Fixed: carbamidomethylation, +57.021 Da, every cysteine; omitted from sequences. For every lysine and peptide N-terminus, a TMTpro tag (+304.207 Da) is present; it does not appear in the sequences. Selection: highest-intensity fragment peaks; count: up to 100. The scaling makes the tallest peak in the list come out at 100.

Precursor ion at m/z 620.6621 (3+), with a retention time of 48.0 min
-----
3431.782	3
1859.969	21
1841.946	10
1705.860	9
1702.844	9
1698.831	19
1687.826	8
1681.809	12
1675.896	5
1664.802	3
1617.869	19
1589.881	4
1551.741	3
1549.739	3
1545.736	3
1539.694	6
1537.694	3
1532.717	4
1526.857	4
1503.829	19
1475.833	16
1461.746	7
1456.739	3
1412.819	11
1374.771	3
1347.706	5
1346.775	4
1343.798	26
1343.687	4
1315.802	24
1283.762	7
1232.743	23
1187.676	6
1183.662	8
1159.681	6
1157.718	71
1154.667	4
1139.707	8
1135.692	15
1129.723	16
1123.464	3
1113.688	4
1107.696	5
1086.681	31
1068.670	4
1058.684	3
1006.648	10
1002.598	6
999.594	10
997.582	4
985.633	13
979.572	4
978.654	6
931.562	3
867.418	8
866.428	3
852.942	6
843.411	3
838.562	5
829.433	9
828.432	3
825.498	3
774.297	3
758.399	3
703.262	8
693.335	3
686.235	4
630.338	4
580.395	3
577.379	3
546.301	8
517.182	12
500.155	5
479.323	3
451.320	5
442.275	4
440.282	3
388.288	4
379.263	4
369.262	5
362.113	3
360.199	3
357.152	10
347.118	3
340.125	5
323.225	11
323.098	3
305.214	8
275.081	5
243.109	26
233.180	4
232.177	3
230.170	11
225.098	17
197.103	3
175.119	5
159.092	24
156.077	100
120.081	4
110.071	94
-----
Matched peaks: y1 +H = 156.077; y2 +S = 243.109; y3 +N = 357.152; y4 +C = 517.182; y5 +W = 703.262; y6 +A = 774.297; y9 +TFT = 1123.464; b1^2+ +K = 369.262; b2 +T = 838.562; b3 +F = 985.633; b4 +T = 1086.681; b5 +A = 1157.718; b6 +W = 1343.798; b7 +C = 1503.829; b8 +N = 1617.869; y2-H2O = 225.098; y3-NH3 = 340.125; y4-NH3 = 500.155; y5-NH3 = 686.235; b4-H2O = 1068.670; b5-H2O = 1139.707; a4 = 1058.684; a5 = 1129.723; a6 = 1315.802; a7 = 1475.833; a8 = 1589.881; prec = 1859.969; int(CN) = 275.081; int(WC) = 347.118; int(CNS) = 362.113; immonium H = 110.071; immonium F = 120.081; immonium W = 159.092; intact tag = 305.214
ID: KTFTAWCNSH
Chance of being right: 99%
Formula: C71[13C]14H128N18[15N]4O22S; Calculated mass: 1858.9645 Da; Precursor error: -0.0 ppm; Matched intensity: 62%; Bond coverage: 9 of 9; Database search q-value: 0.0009; Observed mass: 1858.964 Da; Specificity: one end was not made by the enzyme; Stretches of unproven order: none

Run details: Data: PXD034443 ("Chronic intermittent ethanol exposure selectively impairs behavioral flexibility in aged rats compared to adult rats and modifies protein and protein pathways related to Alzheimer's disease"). The sample was prepared from Rattus norvegicus. Sample details: material: hippocampus; time: young adult (8 weeks old at start); tmt mix: ethanol gavage and water gavage rats; fraction: 17. Proteolytic enzyme: trypsin. Spectra from Q Exactive HF.